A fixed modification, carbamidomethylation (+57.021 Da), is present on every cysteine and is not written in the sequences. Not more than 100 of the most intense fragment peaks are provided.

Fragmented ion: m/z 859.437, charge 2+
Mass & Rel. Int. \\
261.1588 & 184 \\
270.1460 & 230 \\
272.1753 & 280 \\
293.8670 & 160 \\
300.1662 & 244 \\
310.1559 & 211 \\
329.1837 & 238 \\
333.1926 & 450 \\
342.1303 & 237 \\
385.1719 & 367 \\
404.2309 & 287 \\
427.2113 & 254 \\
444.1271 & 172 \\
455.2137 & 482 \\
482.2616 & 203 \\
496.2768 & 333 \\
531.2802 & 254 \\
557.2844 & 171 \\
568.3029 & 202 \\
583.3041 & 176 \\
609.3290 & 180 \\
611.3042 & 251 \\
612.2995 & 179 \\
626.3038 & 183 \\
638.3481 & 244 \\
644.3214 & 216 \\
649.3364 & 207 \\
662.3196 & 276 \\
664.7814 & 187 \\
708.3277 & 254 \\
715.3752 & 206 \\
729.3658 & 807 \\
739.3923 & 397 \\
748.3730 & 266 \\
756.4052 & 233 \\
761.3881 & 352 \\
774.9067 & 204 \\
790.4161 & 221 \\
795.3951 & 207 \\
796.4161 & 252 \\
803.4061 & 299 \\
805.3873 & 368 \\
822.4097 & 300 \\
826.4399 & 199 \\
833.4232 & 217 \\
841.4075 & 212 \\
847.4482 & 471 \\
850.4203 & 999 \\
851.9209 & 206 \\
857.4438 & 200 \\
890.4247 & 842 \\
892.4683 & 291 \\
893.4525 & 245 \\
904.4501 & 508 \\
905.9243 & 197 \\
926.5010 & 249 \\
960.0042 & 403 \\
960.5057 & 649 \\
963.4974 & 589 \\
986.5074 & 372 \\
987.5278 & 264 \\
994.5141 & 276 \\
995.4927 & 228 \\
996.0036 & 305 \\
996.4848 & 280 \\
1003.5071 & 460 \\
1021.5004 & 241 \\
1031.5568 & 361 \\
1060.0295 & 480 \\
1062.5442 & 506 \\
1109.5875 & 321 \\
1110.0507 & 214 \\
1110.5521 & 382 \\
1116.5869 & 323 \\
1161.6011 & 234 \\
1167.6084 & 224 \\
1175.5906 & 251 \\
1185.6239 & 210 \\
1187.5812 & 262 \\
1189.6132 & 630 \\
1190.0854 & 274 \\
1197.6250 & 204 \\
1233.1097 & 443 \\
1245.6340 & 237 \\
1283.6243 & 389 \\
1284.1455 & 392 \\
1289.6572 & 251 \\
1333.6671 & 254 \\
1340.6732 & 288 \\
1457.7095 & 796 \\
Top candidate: IFPDELIEVMASEPK
Probability correct: 0.99
Modified residues: none | Molecular formula: C78H124N16O25S | Calculated mass: 1716.8644 Da | Cleavages seen: 8 of 14 | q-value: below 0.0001 | Organism: Myxococcus xanthus | Residues whose order the peaks leave open: I1-F2, P3-D4, A11-K15
Ions assigned: 261.1588 b2; 342.1303 int PDE; 385.1719 int ASEP; 455.2137 int PDEL; 531.2802 y5; 662.3196 y6; 715.3752 b6; 729.3658 y13^2; 761.3881 y7; 850.4203 precursor-18^2; 890.4247 y8; 1003.5071 y9; 1116.5869 y10; 1187.5812 b10; 1245.6340 y11; 1457.7095 y13

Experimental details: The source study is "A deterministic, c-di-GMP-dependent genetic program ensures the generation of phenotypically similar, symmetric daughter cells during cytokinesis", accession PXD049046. Organism: Myxococcus xanthus. Sample details: material: cells; treatment: biotin 100 µM and cephalexin 35 µg/ml; time: 4 h; medium: 1% CTT liquid medium; extract: streptavidin enrichment of biotinylated proteins, on-bead tryptic digest. Cleavage enzyme: trypsin. Measured on Orbitrap Exploris 480 (HCD).